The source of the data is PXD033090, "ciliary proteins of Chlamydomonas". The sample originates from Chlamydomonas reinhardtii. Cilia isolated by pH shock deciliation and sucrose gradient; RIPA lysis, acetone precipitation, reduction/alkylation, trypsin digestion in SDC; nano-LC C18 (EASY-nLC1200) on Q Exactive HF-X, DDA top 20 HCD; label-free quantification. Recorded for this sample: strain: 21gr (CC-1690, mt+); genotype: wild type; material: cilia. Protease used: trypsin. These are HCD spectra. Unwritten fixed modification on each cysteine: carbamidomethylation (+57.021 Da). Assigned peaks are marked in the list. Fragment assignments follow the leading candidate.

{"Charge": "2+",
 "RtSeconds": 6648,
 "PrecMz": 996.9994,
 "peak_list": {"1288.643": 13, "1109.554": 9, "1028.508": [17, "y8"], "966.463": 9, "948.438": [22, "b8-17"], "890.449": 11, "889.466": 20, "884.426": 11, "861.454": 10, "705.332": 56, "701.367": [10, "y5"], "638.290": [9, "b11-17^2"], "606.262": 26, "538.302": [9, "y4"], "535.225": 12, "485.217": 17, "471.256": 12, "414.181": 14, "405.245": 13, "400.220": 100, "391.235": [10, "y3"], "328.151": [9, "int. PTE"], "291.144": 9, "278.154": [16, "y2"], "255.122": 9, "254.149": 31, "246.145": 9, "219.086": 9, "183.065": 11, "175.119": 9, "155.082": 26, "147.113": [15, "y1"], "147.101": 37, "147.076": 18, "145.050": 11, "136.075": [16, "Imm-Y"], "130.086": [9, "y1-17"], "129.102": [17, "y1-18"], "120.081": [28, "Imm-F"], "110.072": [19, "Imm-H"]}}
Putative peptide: QCALHNLQPTEYFLMK (highly likely, 85%); alternatively something unlisted (less likely, 15%)
Modified residues: only the fixed ones
Elemental formula: C89H137N23O25S2
Precursor mass error: +12.3 ppm
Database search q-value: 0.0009
Protein's organism: Chlamydomonas reinhardtii
Neutral mass: 1991.984 Da